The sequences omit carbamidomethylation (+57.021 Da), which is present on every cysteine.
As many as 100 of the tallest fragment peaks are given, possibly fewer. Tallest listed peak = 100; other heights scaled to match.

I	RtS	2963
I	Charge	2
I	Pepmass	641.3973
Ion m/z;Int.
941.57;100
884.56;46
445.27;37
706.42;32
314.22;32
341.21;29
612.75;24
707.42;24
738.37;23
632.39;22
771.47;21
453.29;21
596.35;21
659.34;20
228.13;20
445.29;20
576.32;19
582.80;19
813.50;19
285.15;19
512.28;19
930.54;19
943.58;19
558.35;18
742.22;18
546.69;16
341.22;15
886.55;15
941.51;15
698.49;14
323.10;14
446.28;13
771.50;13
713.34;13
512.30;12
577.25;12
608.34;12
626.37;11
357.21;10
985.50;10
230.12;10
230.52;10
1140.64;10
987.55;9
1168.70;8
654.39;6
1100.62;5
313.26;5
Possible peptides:
1) LGGIGLNVIQGLK, toss-up
2) LGGIGLNVLQGLK, toss-up
Measured neutral mass: 1280.780 Da
Ions assigned (first sequence): internal-GLN at 285.15, b4 at 341.22, y4 at 445.27, b7-NH3 at 608.34, precursor-H2O²⁺ at 632.39, b8-H2O at 706.42, b8-NH3 at 707.42, y7 at 771.47, y8 at 884.56, y9 at 941.57, y12 at 1168.70

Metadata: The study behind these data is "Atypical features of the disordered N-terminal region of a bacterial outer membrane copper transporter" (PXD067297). Material from Caulobacter vibrioides NA1000 was analysed. Experimental condition: strain: NA1000; medium: PYE. The sample was digested using trypsin. Instrument for these spectra: timsTOF Pro.